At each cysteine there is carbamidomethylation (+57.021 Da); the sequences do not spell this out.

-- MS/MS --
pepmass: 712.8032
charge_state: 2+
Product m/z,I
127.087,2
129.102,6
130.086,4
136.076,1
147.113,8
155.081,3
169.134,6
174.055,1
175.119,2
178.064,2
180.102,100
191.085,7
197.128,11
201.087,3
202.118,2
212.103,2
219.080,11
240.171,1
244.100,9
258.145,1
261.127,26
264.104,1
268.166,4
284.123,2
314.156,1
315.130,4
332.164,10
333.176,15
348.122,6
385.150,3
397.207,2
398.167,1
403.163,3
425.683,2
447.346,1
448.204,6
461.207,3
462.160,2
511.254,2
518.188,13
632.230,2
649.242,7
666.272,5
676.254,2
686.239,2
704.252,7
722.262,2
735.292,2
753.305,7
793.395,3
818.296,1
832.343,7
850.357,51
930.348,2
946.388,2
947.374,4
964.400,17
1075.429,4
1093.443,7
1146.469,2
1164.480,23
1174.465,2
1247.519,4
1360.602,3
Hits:
- IM(+15.99)AENPSW(+31.99)DGEK: 0.90
Modifications: oxidation on M2 and dioxidation on W8; Chemical formula: C59H89N15O24S; Precursor error: -0.5 ppm; Bond coverage: 9 of 11; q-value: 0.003; Measured neutral mass: 1423.592 Da
Annotated peaks:
y1: 147.113
y3: 333.176
y4: 448.204
y5: 666.272
y6: 753.305
y7: 850.357
y7 2+: 425.683
y8: 964.400
y9: 1093.443
y10: 1164.480
b2: 261.127
b3: 332.164
b4: 461.207
y1-H2O: 129.102
y1-NH3: 130.086
y2-H2O: 258.145
y5-NH3: 649.242
y6-H2O: 735.292
y7-H2O: 832.343
y8-H2O: 946.388
y8-NH3: 947.374
y9-H2O: 1075.429
y10-H2O: 1146.469
y11-CH4SO: 1247.519
b2-CH4SO: 197.128
b3-CH4SO: 268.166
b3-H2O: 314.156
b4-CH4SO: 397.207
b5-CH4SO: 511.254
int. M(+15.99)A-CO: 191.085
int. AE: 201.087
int. NP: 212.103
int. M(+15.99)A: 219.080
int. AEN: 315.130
int. M(+15.99)AE: 348.122
int. PSW(+31.99)-H2O: 385.150
int. PSW(+31.99): 403.163
int. PSW(+31.99)D: 518.188
int. PSW(+31.99)DGE: 704.252

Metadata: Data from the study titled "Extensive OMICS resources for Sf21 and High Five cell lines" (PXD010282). Species listed for the study: Spodoptera frugiperda and Trichoplusia ni. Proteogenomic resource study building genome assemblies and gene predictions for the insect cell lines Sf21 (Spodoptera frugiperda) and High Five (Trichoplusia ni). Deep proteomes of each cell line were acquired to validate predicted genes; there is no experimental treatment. The sample: strain: Sf21; material: cells; extract: tryptic peptides, high pH reversed-phase prefractionated; method: MaxQuant Andromeda peak list, HCD FTMS. The enzyme used for digestion was trypsin. Processing: isotope clusters collapsed and converted to charge 1; other peaks left as measured.